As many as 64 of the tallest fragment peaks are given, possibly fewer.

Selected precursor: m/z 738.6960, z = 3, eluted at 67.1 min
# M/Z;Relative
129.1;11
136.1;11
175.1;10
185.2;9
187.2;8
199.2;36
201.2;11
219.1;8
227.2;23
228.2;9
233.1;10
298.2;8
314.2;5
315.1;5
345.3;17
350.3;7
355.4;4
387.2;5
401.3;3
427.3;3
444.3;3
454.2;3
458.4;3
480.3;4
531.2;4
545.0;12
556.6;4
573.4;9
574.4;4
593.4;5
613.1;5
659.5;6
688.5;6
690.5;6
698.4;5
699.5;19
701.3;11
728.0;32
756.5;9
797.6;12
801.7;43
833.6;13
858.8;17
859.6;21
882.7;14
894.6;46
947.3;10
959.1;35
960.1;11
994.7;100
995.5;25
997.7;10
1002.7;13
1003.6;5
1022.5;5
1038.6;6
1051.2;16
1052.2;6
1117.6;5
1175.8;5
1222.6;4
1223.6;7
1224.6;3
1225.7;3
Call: LLAEADFGPPDERDDLDGLR 99%
PTMs: none; Theoretical neutral mass: 2213.0600 Da; Backbone bonds with an ion: 13 of 19; Species: Mus musculus; Precursor neutral mass: 2213.066 Da
Ion assignments: 175.1 (y1); 345.3 (y3); 573.4 (y5); 688.5 (y6); 545.0 (y9^2); 699.5 (y12^2); 728.0 (y13^2); 801.7 (y14^2); 858.8 (y15^2); 894.6 (y16^2); 959.1 (y17^2); 994.7 (y18^2); 1051.2 (y19^2); 701.3 (y19^3); 227.2 (b2); 298.2 (b3); 427.3 (b4); 613.1 (b6); 593.4 (y10-18^2); 690.5 (y12-18^2); 199.2 (a2); 574.4 (y5 13C)

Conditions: Organism of origin: Mus musculus. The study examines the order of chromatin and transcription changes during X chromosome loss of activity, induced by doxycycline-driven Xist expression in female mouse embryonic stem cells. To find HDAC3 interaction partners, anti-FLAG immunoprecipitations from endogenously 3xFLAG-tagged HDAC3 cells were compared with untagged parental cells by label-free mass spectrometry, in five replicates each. Experimental condition: strain: TX1072 female embryonic stem cell line or derived clone; material: embryonic stem cell nuclear extract; extract: anti-FLAG immunoprecipitation, on-bead digest. For digestion, trypsin was used. Precursors were fragmented using HCD; instrument: Orbitrap Fusion. Expect fragment mass errors of up to 0.5 m/z.